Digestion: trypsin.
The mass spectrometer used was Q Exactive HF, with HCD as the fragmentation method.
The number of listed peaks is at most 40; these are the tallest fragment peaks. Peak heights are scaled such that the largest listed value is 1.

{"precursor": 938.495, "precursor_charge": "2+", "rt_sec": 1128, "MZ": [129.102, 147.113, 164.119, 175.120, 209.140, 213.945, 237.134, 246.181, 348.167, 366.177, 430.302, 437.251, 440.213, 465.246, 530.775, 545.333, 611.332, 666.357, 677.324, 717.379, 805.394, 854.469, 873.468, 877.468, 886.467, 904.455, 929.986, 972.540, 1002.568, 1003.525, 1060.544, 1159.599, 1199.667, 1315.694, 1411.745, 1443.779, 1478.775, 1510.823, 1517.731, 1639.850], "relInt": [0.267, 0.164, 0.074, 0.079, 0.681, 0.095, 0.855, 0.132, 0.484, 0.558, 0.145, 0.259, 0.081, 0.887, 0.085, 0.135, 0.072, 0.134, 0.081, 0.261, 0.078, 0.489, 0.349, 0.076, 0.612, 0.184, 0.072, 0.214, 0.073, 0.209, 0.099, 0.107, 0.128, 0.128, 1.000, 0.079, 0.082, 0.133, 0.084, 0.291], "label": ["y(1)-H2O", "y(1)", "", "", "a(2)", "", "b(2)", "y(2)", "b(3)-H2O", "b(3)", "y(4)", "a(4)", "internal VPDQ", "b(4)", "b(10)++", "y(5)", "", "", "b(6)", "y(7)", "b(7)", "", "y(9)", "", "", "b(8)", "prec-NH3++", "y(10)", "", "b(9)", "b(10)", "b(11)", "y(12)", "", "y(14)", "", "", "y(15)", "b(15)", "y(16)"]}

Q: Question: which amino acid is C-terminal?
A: That is lysine (K).

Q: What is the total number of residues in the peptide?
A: A total of 18 residues.

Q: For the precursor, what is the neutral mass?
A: The calculation (m/z − 1.00728) × 2 returns 1874.975 Da.

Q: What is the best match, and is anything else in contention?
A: HVEVPDQVVGVGDDALVK [firm, 99%]

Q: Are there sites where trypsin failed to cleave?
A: There are none.